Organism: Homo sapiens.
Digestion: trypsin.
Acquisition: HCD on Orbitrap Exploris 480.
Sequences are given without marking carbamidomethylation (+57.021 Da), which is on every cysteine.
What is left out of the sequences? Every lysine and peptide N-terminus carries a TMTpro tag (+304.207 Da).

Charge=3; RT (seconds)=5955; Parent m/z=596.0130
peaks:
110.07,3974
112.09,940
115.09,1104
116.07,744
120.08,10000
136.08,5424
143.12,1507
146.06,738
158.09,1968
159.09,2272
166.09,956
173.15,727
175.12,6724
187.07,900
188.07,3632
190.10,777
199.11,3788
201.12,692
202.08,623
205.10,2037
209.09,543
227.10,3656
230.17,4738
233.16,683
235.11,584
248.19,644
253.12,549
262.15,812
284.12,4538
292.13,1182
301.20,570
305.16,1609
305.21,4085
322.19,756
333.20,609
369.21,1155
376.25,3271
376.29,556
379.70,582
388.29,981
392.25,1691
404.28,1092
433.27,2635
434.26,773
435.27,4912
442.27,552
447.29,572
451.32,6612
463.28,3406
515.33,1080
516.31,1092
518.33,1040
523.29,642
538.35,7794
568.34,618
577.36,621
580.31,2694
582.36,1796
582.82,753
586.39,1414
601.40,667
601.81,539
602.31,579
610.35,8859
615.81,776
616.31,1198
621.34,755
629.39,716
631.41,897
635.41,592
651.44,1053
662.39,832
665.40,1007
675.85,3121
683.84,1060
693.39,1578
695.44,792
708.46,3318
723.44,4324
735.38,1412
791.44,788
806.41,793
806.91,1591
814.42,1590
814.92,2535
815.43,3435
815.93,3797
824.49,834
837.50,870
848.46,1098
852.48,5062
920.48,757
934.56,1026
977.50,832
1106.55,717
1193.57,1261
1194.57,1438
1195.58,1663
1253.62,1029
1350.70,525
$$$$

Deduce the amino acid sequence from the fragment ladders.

The neutral mass calculated from the precursor m/z 596.0130 and charge 3+ is 1785.017 Da.

With water plus a proton (19.018) as the starting point, the y ladder from the C-terminus reads:
y1 451.32: +432.30 = K(+304.21)
y2 538.35: +87.03 = S
y3 651.44: +113.09 = L/I
y4 708.46: +57.02 = G
y5 837.50: +129.04 = E
y6 934.56: +97.06 = P
End of the y ladder to MH+: 851.46 = an unresolved gap

From a start of one proton (1.007), the b ions read from the N-terminal end:
b1 392.25: +391.24 = S with the terminal +304.21
b2 463.28: +71.03 = A
b3 610.35: +147.07 = F
b4 723.44: +113.09 = L/I
b5 852.48: +129.04 = E

Peptide: SAFLEPEGLSK | calculated mass: 1785.017 Da. The steps do not tell L from I, so the letters chosen there are not shown by the ladders.

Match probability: 99%
Assignments:
120.08  immonium F
284.12  internal-PEG
305.21  cleaved tag
392.25  b1
451.32  y1
463.28  b2
538.35  y2
582.36  a3
610.35  b3
651.44  y3
695.44  a4
708.46  y4
723.44  b4
824.49  a5
837.50  y5
852.48  b5
934.56  y6
Probably co-isolated: ARFEELNADLFR (3+, m/z 595.66): y1 175.12, y2 322.19, y3 435.27, y5 621.34, y6 735.38, y7 848.46, y8 977.50, y9 1106.55, y10 1253.62, b9 1350.70